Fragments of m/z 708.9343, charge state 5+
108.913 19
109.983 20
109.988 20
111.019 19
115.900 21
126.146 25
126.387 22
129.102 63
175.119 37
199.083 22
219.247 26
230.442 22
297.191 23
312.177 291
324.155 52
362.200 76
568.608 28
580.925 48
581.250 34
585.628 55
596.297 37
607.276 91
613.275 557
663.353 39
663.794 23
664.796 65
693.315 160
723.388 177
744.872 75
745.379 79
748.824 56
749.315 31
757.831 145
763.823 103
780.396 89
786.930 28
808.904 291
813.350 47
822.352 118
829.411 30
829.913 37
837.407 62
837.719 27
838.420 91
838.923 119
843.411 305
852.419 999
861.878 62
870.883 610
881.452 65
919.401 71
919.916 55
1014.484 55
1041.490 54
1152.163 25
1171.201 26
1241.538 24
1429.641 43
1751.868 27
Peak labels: b17(2+) 852.419, y16(2+) 870.883, y17(3+) 613.275, b17-H2O(2+) 843.411, y2 312.177, b16(2+) 808.904, y6 723.388, y13(2+) 693.315, y14(2+) 757.831, y15(2+) 822.352, b15(2+) 780.396, b14(2+) 13C 745.379, y6(2+) 362.200, b14(2+) 744.872, y17(2+) 919.401, y12(2+) 664.796, y8 881.452, y16-H2O(2+) 861.878, y14-H2O(2+) 748.824, internal PPE 324.155, y16(3+) 580.925, y15-H2O(2+) 813.350, b6 663.353, y1 175.119, y14-NH3(2+) 749.315, b17(3+) 568.608, internal PAK 297.191
ID: KSSFNVSDVARPEAAGSPPEEGGC[Carbamidomethyl]TEGTPAKDHR (90%)
Modified residues: carbamidomethylation on C24 | Error: +0.4 ppm | Share of listed intensity explained: 78% | Protein match: Rho GTPase-activating protein 45 (ARHGAP45, Q92619) | Position in protein: 576-609

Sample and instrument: Material from Homo sapiens was analysed. enzyme=trypsin. Fragmentation method: HCD.